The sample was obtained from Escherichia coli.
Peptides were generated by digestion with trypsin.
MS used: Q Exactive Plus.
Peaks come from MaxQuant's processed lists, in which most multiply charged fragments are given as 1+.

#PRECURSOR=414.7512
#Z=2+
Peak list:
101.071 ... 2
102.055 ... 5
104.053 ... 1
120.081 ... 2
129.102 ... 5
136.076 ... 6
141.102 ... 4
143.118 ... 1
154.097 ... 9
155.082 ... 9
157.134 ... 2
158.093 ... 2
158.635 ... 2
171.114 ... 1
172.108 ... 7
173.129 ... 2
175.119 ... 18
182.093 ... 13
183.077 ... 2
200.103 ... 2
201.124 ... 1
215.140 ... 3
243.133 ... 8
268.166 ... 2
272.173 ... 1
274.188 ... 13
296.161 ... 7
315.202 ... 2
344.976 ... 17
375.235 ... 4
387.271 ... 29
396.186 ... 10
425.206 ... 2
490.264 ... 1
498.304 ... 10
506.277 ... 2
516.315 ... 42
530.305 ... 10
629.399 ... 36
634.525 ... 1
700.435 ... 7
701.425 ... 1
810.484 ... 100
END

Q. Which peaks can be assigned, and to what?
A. 175.12 = y1 +R, 274.19 = y2 +V, 387.27 = y3 +L, 516.32 = y4 +E, 629.40 = y5 +L, 315.20 = y5 2+, 700.44 = y6 +A, 200.10 = b2 +QA, 158.09 = y1-NH3, 498.30 = y4-H2O, 182.09 = b2-H2O, 183.08 = b2-NH3, 296.16 = b3-NH3, 425.21 = b4-NH3, 101.07 = a1, 172.11 = a2, 215.14 = internal LE-CO, 243.13 = internal LE, 102.06 = E immonium

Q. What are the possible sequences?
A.
1) QALELVR (prob. 0.99)